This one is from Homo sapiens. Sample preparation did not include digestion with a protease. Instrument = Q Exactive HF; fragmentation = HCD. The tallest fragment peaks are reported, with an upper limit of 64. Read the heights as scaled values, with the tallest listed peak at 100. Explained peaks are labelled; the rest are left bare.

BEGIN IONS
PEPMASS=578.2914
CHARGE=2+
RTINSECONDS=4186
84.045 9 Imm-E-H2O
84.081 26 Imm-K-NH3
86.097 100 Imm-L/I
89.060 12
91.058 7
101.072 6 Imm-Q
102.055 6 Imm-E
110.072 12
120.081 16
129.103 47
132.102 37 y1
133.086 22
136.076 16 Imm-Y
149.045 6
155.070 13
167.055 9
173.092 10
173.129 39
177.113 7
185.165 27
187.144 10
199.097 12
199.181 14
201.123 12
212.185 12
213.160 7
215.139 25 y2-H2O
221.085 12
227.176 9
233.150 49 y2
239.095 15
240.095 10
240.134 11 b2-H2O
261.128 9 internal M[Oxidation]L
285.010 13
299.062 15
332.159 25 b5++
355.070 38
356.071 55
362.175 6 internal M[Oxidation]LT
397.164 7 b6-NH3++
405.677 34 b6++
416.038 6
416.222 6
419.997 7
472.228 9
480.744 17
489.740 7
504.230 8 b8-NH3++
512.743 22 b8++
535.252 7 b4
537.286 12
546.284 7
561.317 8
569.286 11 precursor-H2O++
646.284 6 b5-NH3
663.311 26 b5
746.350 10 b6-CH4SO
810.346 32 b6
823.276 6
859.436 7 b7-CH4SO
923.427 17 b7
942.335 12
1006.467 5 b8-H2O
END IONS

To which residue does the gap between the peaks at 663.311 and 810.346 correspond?
Delta = 147.035; match: methionine (M) with oxidation (residue mass 147.035).

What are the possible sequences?
KENYQM[Oxidation]LTL
Confidence in the match: 0.99
Other possibilities: none

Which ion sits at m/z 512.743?
m/z 512.743 is assigned as b8++, that is, the first 8 residues (KENYQMLT), charge 2+.

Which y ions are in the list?
y1 and y2.

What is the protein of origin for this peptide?
Structural maintenance of chromosomes protein 4 (SMC4, Q9NTJ3), residues 1147 to 1155.

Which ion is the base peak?
m/z 86.097 is due to Imm-L/I, that is, the immonium ion of leucine or isoleucine.